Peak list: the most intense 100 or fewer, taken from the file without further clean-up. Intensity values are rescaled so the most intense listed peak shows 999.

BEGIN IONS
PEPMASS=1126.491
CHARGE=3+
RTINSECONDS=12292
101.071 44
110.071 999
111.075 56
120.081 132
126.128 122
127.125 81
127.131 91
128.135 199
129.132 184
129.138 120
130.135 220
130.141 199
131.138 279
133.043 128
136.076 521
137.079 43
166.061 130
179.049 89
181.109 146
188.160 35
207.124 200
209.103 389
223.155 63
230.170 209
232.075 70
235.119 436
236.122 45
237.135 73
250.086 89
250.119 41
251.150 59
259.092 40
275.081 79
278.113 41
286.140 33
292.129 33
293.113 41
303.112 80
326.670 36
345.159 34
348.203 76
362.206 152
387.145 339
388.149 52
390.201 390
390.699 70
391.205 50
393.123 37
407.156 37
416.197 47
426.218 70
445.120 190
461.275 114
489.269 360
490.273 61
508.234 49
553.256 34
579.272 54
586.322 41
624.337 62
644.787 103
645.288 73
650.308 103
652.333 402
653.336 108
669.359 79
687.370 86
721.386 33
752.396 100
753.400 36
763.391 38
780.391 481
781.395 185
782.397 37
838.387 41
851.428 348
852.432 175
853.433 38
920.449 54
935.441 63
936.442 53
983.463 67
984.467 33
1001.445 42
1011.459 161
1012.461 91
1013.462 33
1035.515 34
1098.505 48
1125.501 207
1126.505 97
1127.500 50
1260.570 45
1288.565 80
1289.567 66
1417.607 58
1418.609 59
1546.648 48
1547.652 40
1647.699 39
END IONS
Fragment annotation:
m/z 179.05: y(1)
m/z 250.09: y(2)
m/z 387.15: y(3)
m/z 390.20: b(1)
m/z 489.27: b(2)
m/z 652.33: b(3)
m/z 780.39: b(4)
m/z 851.43: b(5)
m/z 1011.46: b(6)
m/z 1288.57: b(8)
m/z 1417.61: b(9)
m/z 1546.65: b(10)
m/z 1647.70: b(11)
m/z 232.08: y(2)-H2O
m/z 362.21: a(1)
m/z 461.28: a(2)
m/z 624.34: a(3)
m/z 752.40: a(4)
m/z 983.46: a(6)
m/z 1260.57: a(8)
m/z 181.11: internal-HA-CO
m/z 207.12: internal-PH-CO
m/z 209.10: internal-HA
m/z 223.16: internal-HI-CO
m/z 235.12: internal-PH
m/z 237.14: internal-VH
m/z 250.12: internal-NY-CO
m/z 251.15: internal-HI
m/z 259.09: internal-EE
m/z 275.08: internal-C(cam)N
m/z 278.11: internal-NY
m/z 286.14: internal-LGD
m/z 292.13: internal-YQ
m/z 293.11: internal-YE
m/z 303.11: internal-C(cam)AA
m/z 345.16: internal-IC(cam)A
m/z 348.20: internal-PHI
m/z 407.16: internal-NYE
m/z 416.20: internal-IC(cam)AA
m/z 508.23: internal-PHIC(cam)
m/z 579.27: internal-PHIC(cam)A
m/z 650.31: internal-PHIC(cam)AA
m/z 101.07: Imm-Q
m/z 110.07: Imm-H
m/z 120.08: Imm-F
m/z 133.04: Imm-C(cam)
m/z 136.08: Imm-Y
m/z 230.17: intact tag
m/z 126.13: reporter
m/z 127.13: reporter
m/z 127.13: reporter
m/z 128.14: reporter
m/z 129.13: reporter
m/z 129.14: reporter
m/z 130.14: reporter
m/z 130.14: reporter
m/z 131.14: reporter
m/z 111.08: Imm-H 13C
m/z 137.08: Imm-Y 13C
m/z 236.12: internal-PH 13C
m/z 388.15: y(3) 13C
m/z 391.21: b(1) 13C
m/z 490.27: b(2) 13C
m/z 653.34: b(3) 13C
m/z 753.40: a(4) 13C
m/z 781.40: b(4) 13C
m/z 782.40: b(4) 13C2
m/z 852.43: b(5) 13C
m/z 853.43: b(5) 13C2
m/z 984.47: a(6) 13C
m/z 1012.46: b(6) 13C
m/z 1013.46: b(6) 13C2
m/z 1289.57: b(8) 13C
m/z 1418.61: b(9) 13C
m/z 1547.65: b(10) 13C
Best match: (tmt)-C(cam)VYQAC(cam)NYEETFPHIC(cam)AALGDYVHAC(cam) (confident, 99%)
Protein: Mucin-6 (MUC6, Q6W4X9)
Protein positions: 618-643
Species: Homo sapiens
Neutral mass: 3376.451 Da

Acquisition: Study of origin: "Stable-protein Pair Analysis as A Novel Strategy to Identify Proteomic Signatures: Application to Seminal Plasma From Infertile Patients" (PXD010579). The analysed material came from Homo sapiens. Recorded for this sample: material: seminal plasma. Proteolytic enzyme: trypsin. Instrument used: LTQ Orbitrap Velos. Fragmentation used: HCD.